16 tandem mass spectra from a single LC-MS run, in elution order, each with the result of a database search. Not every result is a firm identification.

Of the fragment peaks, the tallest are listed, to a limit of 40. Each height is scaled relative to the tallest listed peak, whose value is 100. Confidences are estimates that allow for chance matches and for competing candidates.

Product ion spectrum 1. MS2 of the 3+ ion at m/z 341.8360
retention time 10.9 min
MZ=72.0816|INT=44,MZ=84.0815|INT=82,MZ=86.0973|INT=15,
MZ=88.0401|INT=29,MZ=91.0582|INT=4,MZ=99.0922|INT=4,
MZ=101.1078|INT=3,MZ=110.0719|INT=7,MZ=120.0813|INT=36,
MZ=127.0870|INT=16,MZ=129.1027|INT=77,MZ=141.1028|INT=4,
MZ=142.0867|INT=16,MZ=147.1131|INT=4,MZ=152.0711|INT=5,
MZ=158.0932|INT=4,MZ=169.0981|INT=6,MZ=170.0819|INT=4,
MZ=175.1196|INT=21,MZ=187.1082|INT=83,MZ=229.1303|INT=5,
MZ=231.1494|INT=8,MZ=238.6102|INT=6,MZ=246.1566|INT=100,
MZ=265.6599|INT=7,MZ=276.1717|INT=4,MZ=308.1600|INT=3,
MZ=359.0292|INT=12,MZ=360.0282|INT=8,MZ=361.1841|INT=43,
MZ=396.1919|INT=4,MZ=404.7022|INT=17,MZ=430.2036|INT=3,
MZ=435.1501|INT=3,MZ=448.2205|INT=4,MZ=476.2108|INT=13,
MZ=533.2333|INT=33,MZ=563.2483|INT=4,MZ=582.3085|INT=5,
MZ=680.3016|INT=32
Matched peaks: [(175.1196, "y1+"), (361.1841, "y3+"), (476.2108, "y4+"), (238.6102, "y4++"), (448.2205, "b5+"), (158.0932, "y1-NH3+"), (72.0816, "immonium V"), (88.0401, "immonium D"), (120.0813, "immonium F")]
Assignment: GAFTAVDGER picked at isotope +1 (75%) or something unlisted (25%)

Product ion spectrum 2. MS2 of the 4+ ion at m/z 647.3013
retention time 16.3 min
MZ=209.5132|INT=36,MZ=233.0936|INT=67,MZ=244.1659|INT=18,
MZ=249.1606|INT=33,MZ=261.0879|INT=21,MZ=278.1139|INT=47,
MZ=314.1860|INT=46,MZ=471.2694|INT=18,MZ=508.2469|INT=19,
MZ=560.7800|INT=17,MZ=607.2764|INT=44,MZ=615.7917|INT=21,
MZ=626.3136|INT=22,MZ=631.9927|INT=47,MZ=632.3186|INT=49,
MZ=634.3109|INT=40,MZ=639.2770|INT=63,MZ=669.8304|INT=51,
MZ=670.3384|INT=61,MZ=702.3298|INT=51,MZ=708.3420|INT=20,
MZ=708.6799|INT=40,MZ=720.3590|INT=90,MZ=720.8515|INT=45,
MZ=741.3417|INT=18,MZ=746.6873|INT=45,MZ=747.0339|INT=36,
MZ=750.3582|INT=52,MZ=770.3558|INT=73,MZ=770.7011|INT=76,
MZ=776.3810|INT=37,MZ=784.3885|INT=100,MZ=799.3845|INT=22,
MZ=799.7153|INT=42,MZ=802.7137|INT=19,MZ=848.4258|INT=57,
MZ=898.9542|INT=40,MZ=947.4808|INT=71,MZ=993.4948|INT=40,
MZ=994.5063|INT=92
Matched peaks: [(471.2694, "y4+"), (314.1860, "y5++"), (560.7800, "y9++"), (634.3109, "y10++"), (669.8304, "y11++"), (720.3590, "y12++"), (784.3885, "y13++"), (848.4258, "y14++"), (898.9542, "y15++"), (947.4808, "y16++"), (631.9927, "y16+++"), (708.3420, "y18+++"), (746.6873, "y19+++"), (770.3558, "y20+++"), (278.1139, "b2+"), (508.2469, "y8-H2O++"), (261.0879, "b2-NH3+"), (670.3384, "y11++ iso1"), (708.6799, "y18+++ iso1")]
Assignment: YNAN(deam)DNPTKQTAFSQYDRPQAR (50%) or YNANDN(deam)PTKQTAFSQYDRPQAR (35%) or something unlisted (15%)
The peaks do not settle the modification site.

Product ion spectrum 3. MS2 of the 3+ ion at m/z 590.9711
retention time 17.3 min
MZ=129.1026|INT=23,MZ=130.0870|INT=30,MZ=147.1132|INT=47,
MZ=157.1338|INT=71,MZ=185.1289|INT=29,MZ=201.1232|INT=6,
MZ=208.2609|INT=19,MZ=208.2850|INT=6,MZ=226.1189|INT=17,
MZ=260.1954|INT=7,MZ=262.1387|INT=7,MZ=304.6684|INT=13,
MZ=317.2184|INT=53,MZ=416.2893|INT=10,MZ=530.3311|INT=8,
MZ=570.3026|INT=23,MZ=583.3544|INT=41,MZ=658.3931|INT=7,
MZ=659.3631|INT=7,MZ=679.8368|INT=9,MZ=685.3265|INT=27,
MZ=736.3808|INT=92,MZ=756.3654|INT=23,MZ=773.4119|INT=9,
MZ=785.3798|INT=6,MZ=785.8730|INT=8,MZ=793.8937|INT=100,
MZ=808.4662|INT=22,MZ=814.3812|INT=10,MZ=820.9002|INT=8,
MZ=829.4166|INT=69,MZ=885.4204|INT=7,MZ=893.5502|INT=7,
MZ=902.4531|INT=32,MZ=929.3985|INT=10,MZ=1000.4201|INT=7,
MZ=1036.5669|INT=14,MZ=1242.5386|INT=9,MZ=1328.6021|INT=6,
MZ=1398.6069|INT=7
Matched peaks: [(147.1132, "y1+"), (260.1954, "y2+"), (317.2184, "y3+"), (416.2893, "y4+"), (530.3311, "y5+"), (658.3931, "y6+"), (773.4119, "y7+"), (902.4531, "y8+"), (679.8368, "y12++"), (736.3808, "y13++"), (793.8937, "y14++"), (829.4166, "y15++"), (185.1289, "b2+"), (756.3654, "b14++"), (129.1026, "y1-H2O+"), (130.0870, "y1-NH3+"), (885.4204, "y8-NH3+"), (785.3798, "y14-NH3++"), (820.9002, "y15-NH3++"), (157.1338, "a2+")]
Assignment: LADLRGQN(deam)EDQNVGIK (85%) or LADLRGQ(deam)NEDQNVGIK (10%)
The peaks do not settle the modification site.

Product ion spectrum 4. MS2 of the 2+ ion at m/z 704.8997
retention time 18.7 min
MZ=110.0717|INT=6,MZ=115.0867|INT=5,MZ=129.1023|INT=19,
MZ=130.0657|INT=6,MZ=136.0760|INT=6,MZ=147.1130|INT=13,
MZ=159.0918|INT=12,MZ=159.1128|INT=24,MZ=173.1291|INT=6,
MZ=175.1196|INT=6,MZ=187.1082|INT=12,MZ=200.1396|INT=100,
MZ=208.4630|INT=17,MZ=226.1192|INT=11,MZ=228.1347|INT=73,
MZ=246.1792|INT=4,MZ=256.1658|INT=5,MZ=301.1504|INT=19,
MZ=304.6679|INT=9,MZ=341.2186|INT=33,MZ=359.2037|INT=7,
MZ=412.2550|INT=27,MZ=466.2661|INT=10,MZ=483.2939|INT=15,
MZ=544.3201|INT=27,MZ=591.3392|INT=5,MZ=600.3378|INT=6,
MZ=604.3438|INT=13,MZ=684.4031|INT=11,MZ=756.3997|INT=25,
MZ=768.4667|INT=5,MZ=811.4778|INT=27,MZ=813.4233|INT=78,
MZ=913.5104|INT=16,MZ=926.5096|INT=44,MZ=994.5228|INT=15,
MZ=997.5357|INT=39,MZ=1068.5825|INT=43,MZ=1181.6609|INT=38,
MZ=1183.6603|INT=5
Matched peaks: [(175.1196, "y1+"), (359.2037, "y3+"), (544.3201, "y5+"), (756.3997, "y7+"), (813.4233, "y8+"), (926.5096, "y9+"), (997.5357, "y10+"), (1068.5825, "y11+"), (1181.6609, "y12+"), (591.3392, "y12++"), (228.1347, "b2+"), (341.2186, "b3+"), (412.2550, "b4+"), (483.2939, "b5+"), (200.1396, "a2+"), (256.1658, "int IAA"), (301.1504, "int DGK")]
Assignment: (cam)-GIIAALGPDGKPSR (55%) or something unlisted (45%)

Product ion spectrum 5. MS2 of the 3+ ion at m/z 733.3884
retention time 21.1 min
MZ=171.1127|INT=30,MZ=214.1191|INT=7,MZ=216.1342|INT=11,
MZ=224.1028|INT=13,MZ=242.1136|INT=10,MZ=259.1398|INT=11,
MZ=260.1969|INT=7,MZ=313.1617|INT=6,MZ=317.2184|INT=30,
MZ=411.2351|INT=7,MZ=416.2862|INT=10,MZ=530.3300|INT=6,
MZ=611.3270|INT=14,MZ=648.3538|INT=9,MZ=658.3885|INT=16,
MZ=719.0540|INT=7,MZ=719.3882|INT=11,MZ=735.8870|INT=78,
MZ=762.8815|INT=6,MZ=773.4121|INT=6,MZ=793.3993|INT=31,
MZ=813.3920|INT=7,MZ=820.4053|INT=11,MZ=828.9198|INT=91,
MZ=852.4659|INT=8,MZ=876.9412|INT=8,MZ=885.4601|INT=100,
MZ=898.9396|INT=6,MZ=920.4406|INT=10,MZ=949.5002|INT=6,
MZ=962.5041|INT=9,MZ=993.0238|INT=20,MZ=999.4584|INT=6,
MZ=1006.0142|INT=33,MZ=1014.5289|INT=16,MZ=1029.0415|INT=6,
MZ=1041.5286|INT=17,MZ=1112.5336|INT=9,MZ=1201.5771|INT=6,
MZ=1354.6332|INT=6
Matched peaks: [(260.1969, "y2+"), (317.2184, "y3+"), (416.2862, "y4+"), (530.3300, "y5+"), (658.3885, "y6+"), (773.4121, "y7+"), (1201.5771, "y11+"), (735.8870, "y13++"), (793.3993, "y14++"), (828.9198, "y15++"), (885.4601, "y16++"), (1014.5289, "y18++"), (171.1127, "b2+"), (820.4053, "y15-NH3++"), (876.9412, "y16-NH3++"), (962.5041, "y17-NH3++"), (1006.0142, "y18-NH3++"), (1041.5286, "y19-NH3++"), (411.2351, "b4-H2O+"), (214.1191, "int NV"), (259.1398, "int SK(carb)")]
Assignment: VASK(carb)LADLRGQNEDQNVGIK (80%) or (carb)-VASKLADLRGQNEDQNVGIK (10%)
The peaks do not settle the modification site.

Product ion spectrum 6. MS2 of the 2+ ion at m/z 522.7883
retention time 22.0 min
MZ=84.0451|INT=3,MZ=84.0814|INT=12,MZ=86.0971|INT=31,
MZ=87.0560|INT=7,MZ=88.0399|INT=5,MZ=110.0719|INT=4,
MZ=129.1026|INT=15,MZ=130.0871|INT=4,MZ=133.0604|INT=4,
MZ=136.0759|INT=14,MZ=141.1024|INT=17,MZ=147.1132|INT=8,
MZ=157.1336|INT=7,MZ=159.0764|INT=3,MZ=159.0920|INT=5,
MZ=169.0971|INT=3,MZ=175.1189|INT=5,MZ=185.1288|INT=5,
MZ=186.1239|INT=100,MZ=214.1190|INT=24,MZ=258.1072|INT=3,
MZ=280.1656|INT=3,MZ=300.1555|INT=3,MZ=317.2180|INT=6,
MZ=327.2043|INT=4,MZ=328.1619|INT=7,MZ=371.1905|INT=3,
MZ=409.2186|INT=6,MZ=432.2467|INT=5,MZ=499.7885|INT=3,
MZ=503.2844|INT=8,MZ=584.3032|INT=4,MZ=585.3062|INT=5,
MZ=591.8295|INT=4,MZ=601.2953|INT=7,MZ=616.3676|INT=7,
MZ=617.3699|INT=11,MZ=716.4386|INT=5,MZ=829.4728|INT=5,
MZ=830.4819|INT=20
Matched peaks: nothing assigned
Assignment: not identified

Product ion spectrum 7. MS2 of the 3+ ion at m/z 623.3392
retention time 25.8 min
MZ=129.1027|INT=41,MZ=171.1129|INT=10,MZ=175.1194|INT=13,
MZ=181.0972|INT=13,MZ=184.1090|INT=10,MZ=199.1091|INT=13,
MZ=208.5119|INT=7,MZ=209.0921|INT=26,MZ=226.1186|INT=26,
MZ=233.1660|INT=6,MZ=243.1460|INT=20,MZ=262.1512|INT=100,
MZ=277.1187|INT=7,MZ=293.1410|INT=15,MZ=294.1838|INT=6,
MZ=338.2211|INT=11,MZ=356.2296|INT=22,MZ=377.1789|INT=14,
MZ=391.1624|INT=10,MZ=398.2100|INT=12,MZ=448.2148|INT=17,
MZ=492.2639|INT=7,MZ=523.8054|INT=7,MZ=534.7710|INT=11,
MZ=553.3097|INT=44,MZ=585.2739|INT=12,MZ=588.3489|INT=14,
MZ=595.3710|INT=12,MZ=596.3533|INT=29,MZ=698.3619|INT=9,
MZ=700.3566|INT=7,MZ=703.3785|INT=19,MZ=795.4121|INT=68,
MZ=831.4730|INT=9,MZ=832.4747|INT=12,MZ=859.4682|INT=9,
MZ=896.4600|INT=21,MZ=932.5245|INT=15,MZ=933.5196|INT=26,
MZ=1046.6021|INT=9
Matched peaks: [(175.1194, "y1+"), (262.1512, "y2+"), (377.1789, "y3+"), (448.2148, "y4+"), (585.2739, "y5+"), (293.1410, "y5++"), (698.3619, "y6+"), (795.4121, "y7+"), (398.2100, "y7++"), (896.4600, "y8+"), (700.3566, "y12++"), (243.1460, "b2+"), (356.2296, "b3+"), (859.4682, "b7+"), (226.1186, "b2-NH3+"), (338.2211, "b3-H2O+"), (831.4730, "a7+"), (171.1129, "int TP-CO"), (181.0972, "int TP-H2O"), (199.1091, "int TP"), (277.1187, "int FE"), (391.1624, "int FEN")]
Assignment: NKILFENLTPLHAN(deam)SR (99%)

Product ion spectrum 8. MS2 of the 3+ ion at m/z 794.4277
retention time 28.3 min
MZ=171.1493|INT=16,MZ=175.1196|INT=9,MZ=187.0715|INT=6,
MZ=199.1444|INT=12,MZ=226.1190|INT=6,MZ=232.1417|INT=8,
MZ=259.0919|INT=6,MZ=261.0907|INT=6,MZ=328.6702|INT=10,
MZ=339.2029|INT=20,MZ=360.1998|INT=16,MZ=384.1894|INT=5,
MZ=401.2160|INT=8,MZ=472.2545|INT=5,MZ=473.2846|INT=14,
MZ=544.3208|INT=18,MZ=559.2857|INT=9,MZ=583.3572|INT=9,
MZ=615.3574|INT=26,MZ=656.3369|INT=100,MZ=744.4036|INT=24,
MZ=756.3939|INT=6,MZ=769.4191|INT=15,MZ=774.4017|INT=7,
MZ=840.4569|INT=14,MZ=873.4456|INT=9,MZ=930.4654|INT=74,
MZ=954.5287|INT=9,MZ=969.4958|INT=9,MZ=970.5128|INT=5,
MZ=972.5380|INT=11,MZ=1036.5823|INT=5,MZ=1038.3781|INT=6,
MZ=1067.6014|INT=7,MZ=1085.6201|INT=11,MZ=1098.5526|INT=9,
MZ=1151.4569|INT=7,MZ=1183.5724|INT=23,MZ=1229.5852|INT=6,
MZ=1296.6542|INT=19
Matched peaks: [(175.1196, "y1+"), (232.1417, "y2+"), (360.1998, "y3+"), (473.2846, "y4+"), (544.3208, "y5+"), (615.3574, "y6+"), (744.4036, "y7+"), (873.4456, "y8+"), (930.4654, "y9+"), (1183.5724, "y12+"), (1296.6542, "y13+"), (199.1444, "b2+"), (972.5380, "b9+"), (1085.6201, "b10+"), (969.4958, "y19-H2O++"), (954.5287, "b9-H2O+"), (1067.6014, "b10-H2O+"), (171.1493, "a2+"), (187.0715, "int GE"), (259.0919, "int EE")]
Assignment: VVINKDTTTIID(-h2o)GVGEEAAIQGR (85%) or something unlisted (15%)

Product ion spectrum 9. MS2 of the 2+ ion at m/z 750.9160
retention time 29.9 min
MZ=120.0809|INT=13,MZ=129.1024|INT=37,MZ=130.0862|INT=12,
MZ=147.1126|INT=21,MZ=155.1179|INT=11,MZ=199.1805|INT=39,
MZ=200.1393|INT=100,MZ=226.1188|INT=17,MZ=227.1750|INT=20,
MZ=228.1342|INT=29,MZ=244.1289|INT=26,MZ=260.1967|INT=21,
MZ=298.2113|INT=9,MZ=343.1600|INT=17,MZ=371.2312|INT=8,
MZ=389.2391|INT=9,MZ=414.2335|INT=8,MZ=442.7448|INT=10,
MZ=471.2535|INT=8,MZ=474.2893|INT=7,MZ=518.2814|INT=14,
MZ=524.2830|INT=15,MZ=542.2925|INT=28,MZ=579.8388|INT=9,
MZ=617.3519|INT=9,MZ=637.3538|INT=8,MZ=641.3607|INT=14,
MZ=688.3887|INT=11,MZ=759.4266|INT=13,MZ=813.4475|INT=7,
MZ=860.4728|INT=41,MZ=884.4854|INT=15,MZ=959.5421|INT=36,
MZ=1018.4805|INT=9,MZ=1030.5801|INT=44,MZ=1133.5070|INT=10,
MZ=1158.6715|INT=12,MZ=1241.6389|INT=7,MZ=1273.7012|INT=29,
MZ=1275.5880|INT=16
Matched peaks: [(147.1126, "y1+"), (260.1967, "y2+"), (389.2391, "y3+"), (518.2814, "y4+"), (617.3519, "y5+"), (688.3887, "y6+"), (759.4266, "y7+"), (860.4728, "y8+"), (959.5421, "y9+"), (1030.5801, "y10+"), (1158.6715, "y11+"), (579.8388, "y11++"), (1273.7012, "y12+"), (637.3538, "y12++"), (228.1342, "b2+"), (343.1600, "b3+"), (471.2535, "b4+"), (542.2925, "b5+"), (641.3607, "b6+"), (813.4475, "b8+"), (884.4854, "b9+"), (442.7448, "b9++"), (1241.6389, "b12+"), (129.1024, "y1-H2O+"), (130.0862, "y1-NH3+"), (371.2312, "y3-H2O+"), (524.2830, "b5-H2O+"), (200.1393, "a2+"), (244.1289, "int DK"), (414.2335, "int DKAV")]
Assignment: (cam)-GIDKAVTAAVEELK (70%) or something unlisted (30%)

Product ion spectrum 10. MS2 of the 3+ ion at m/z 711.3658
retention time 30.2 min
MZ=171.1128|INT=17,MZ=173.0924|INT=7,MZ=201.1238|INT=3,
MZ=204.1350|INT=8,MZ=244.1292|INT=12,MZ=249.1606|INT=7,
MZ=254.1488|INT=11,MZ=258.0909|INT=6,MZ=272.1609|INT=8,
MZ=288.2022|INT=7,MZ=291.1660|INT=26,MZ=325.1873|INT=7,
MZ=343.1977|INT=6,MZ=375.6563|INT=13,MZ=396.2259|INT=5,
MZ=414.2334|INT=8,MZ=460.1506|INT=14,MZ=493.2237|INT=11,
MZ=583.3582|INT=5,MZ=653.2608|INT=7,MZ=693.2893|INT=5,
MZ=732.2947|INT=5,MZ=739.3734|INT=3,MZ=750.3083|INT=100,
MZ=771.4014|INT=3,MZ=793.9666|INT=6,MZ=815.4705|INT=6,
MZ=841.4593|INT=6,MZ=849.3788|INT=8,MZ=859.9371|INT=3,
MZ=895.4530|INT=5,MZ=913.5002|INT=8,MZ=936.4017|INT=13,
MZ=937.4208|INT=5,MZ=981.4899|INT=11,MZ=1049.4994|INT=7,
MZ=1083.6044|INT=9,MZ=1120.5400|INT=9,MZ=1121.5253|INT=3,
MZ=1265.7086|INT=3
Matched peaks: nothing assigned
Assignment: unassigned

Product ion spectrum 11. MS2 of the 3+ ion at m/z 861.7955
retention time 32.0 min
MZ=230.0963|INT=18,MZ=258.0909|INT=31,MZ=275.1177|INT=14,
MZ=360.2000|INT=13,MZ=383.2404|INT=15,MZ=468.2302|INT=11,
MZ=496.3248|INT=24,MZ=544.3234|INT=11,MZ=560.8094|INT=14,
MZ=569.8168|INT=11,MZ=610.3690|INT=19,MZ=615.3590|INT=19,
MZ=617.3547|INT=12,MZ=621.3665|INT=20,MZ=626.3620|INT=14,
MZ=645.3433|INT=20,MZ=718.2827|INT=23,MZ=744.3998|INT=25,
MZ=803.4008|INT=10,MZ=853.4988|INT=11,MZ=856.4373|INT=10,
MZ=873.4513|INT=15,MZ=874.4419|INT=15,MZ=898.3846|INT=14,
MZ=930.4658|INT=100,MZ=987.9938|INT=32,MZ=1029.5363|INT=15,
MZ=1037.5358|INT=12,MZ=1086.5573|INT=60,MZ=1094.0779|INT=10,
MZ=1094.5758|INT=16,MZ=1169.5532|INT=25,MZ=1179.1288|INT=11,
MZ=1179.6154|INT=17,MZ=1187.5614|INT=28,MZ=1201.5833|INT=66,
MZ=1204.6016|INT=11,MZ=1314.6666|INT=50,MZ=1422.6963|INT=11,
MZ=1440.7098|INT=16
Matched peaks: [(360.2000, "y3+"), (544.3234, "y5+"), (615.3590, "y6+"), (744.3998, "y7+"), (873.4513, "y8+"), (930.4658, "y9+"), (1029.5363, "y10+"), (1086.5573, "y11+"), (1201.5833, "y12+"), (1314.6666, "y13+"), (383.2404, "b3+"), (496.3248, "b4+"), (610.3690, "b5+"), (853.4988, "b7+"), (569.8168, "b10-H2O++"), (626.3620, "b11-H2O++")]
Assignment: (fo)-RVVINKDTTTIIDGVGEEAAIQGR (85%) or something unlisted (15%)

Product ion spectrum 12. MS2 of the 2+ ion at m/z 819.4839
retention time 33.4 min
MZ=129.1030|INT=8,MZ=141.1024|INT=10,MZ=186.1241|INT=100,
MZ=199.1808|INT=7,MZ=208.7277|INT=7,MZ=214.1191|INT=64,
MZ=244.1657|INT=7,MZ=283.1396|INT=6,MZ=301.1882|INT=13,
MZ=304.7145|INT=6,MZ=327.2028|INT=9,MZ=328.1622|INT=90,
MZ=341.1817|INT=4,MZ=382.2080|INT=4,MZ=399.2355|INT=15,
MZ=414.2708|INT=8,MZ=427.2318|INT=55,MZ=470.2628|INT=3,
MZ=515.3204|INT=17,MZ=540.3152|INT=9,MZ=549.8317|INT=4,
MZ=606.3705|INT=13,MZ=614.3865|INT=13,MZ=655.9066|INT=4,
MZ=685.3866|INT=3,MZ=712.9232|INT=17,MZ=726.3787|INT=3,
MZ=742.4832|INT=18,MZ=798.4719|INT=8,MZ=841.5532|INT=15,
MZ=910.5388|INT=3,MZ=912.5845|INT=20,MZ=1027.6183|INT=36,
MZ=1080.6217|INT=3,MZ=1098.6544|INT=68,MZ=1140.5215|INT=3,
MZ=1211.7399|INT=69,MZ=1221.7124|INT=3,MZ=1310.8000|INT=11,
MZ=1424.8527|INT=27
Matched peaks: [(244.1657, "y2+"), (301.1882, "y3+"), (414.2708, "y4+"), (515.3204, "y5+"), (614.3865, "y6+"), (742.4832, "y7+"), (841.5532, "y8+"), (912.5845, "y9+"), (1027.6183, "y10+"), (1098.6544, "y11+"), (549.8317, "y11++"), (1211.7399, "y12+"), (606.3705, "y12++"), (1310.8000, "y13+"), (655.9066, "y13++"), (1424.8527, "y14+"), (712.9232, "y14++"), (214.1191, "b2+"), (328.1622, "b3+"), (427.2318, "b4+"), (540.3152, "b5+"), (726.3787, "b7+"), (129.1030, "y1-H2O+"), (186.1241, "a2+"), (399.2355, "a4+"), (327.2028, "int NVL")]
Assignment: (cam)-GVNVLADAVKVTLGPK (70%) or something unlisted (30%)

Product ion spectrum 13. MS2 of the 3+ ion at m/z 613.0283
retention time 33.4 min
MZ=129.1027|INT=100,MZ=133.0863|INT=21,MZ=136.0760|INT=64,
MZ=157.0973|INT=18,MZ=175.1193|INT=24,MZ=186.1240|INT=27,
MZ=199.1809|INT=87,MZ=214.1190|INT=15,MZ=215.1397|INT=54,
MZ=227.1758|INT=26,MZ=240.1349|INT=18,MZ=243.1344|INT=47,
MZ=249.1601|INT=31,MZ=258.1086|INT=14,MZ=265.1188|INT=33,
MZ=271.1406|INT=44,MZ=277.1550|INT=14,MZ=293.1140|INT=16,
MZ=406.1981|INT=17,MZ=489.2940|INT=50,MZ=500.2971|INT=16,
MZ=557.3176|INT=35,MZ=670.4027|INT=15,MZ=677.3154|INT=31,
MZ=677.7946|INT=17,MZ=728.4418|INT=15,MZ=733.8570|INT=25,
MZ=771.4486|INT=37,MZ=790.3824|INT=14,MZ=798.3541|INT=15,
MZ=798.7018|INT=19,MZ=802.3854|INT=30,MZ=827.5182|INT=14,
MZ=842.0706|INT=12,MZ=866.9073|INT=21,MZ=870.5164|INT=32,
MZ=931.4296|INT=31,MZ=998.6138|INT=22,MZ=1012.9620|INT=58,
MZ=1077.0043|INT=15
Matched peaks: [(175.1193, "y1+"), (500.2971, "y4+"), (557.3176, "y5+"), (670.4027, "y6+"), (771.4486, "y7+"), (870.5164, "y8+"), (998.6138, "y9+"), (157.0973, "b2+"), (271.1406, "b3+"), (129.1027, "a2+"), (258.1086, "int ADA")]
Assignment: GVNVLADAVKVTLGPK(carb)GR (90%)

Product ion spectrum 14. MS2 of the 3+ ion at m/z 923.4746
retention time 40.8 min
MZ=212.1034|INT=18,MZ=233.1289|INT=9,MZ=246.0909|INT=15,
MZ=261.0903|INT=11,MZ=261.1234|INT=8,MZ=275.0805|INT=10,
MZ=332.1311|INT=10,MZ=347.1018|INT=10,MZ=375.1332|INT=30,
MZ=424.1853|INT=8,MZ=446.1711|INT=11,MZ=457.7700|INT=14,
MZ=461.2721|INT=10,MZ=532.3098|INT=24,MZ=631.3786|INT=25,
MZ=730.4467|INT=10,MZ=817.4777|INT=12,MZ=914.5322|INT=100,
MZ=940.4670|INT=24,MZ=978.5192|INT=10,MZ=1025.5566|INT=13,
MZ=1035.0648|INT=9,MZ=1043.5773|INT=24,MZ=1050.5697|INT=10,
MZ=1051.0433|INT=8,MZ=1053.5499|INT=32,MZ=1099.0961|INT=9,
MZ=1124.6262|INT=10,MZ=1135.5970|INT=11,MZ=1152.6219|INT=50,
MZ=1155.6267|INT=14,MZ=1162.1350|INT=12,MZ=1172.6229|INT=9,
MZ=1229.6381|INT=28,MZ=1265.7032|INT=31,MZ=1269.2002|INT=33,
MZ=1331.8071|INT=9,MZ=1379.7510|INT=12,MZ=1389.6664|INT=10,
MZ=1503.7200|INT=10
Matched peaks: [(461.2721, "y4+"), (532.3098, "y5+"), (631.3786, "y6+"), (730.4467, "y7+"), (817.4777, "y8+"), (914.5322, "y9+"), (457.7700, "y9++"), (1043.5773, "y10+"), (1172.6229, "y11+"), (1229.6381, "y12+"), (1389.6664, "y13+"), (1503.7200, "y14+"), (1162.1350, "y21++"), (246.0909, "b2+"), (375.1332, "b3+"), (446.1711, "b4+"), (940.4670, "b8+"), (1053.5499, "b9+"), (1152.6219, "b10+"), (1265.7032, "b11+"), (1379.7510, "b12+"), (1025.5566, "y10-H2O+"), (1135.5970, "b10-NH3+"), (1124.6262, "a10+"), (261.0903, "int ME"), (275.0805, "int NC(cam)"), (347.1018, "int C(cam)GE")]
Assignment: (carb)-AMEAPLRQIVLNC(cam)GEEPSVVANTVK (85%) or something unlisted (15%)

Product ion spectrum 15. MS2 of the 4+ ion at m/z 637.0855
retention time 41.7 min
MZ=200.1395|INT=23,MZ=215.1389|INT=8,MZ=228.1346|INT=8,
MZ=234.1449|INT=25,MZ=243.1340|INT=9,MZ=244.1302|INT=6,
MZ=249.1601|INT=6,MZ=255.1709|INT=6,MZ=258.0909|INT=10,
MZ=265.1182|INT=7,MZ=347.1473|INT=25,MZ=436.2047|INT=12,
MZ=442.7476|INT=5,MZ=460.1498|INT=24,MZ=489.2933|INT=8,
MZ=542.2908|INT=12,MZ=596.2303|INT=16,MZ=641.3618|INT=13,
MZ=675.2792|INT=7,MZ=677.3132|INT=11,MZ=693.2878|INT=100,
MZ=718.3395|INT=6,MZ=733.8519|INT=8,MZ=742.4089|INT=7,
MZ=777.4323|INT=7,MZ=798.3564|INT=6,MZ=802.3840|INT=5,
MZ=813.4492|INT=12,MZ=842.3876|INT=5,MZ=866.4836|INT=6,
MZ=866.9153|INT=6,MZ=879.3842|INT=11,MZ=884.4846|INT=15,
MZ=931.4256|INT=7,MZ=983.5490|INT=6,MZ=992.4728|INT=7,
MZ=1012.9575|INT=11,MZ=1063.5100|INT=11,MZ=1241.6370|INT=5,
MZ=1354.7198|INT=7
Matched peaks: [(234.1449, "y2+"), (436.2047, "y4+"), (596.2303, "y5+"), (693.2878, "y6+"), (347.1473, "y6++"), (879.3842, "y8+"), (992.4728, "y9+"), (1063.5100, "y10+"), (228.1346, "b2+"), (542.2908, "b5+"), (641.3618, "b6+"), (742.4089, "b7+"), (813.4492, "b8+"), (884.4846, "b9+"), (442.7476, "b9++"), (983.5490, "b10+"), (1241.6370, "b12+"), (1354.7198, "b13+"), (777.4323, "b15++"), (675.2792, "y6-H2O+"), (200.1395, "a2+"), (215.1389, "int EL-CO"), (243.1340, "int EL"), (244.1302, "int DK"), (258.0909, "int PC(cam)"), (460.1498, "int PC(cam)SD")]
Assignment: (cam)-GIDKAVTAAVEELKALSVPC(cam)SDSK (70%) or something unlisted (30%)

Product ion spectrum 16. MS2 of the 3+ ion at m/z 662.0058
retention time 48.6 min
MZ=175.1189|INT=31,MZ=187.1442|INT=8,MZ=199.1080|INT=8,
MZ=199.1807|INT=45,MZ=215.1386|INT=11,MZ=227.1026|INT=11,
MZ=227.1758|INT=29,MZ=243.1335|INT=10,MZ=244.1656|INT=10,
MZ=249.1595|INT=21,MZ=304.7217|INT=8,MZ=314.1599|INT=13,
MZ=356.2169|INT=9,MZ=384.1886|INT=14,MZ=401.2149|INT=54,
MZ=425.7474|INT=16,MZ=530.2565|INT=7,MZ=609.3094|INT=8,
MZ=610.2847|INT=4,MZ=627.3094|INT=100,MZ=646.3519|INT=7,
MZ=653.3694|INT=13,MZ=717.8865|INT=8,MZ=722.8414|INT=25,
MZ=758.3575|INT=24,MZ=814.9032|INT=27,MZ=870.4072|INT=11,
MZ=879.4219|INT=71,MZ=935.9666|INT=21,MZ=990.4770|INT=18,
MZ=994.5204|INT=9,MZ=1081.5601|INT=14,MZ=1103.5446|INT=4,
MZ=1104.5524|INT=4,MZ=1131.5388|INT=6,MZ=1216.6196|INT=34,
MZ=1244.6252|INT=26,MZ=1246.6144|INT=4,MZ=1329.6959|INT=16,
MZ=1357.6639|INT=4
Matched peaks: [(175.1189, "y1+"), (401.2149, "y3+"), (530.2565, "y4+"), (627.3094, "y5+"), (314.1599, "y5++"), (990.4770, "y8+"), (722.8414, "y12++"), (758.3575, "y13++"), (814.9032, "y14++"), (879.4219, "y15++"), (935.9666, "y16++"), (227.1758, "b2+"), (356.2169, "b3+"), (994.5204, "b9+"), (1081.5601, "b10+"), (1244.6252, "b11+"), (384.1886, "y3-NH3+"), (610.2847, "y5-NH3+"), (870.4072, "y15-H2O++"), (199.1807, "a2+"), (1216.6196, "a11+"), (199.1080, "int PE-CO"), (215.1386, "int LE-CO"), (227.1026, "int PE"), (243.1335, "int LE")]
Assignment: ILELAGFLDSYIPEPER with a sodium ion in place of a proton (+21.982 Da) (unlocalised) (90%)

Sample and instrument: The peptides come from proteins digested with trypsin. The spectra come from Q Exactive, and fragmentation was by HCD.